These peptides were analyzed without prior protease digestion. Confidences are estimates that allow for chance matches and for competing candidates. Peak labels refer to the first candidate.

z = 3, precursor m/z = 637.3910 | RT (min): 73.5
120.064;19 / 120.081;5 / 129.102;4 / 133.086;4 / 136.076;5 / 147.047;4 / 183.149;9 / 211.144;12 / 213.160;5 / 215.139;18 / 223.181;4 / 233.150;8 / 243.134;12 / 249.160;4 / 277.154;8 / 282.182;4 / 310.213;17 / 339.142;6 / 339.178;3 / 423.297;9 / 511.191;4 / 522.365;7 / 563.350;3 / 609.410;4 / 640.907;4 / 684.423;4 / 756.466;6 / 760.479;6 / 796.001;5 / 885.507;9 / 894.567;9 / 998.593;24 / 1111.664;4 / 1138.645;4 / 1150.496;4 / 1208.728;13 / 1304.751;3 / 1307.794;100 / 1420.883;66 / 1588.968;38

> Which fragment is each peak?
120.06 y1
233.15 y2
243.13 b2
885.51 b8
998.59 b9
1208.73 b11
1307.79 b12
1420.88 b13
760.48 b14^2
894.57 y9-H2O
1588.97 b15-H2O
215.14 a2
183.15 IP-CO internal
211.14 IP internal
213.16 VI internal
310.21 VIP internal
423.30 VIPL internal
522.37 PLVIV internal

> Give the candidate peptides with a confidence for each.
LESEKKAVIPLVIVSALT (near certain)

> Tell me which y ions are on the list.
y1 and y2.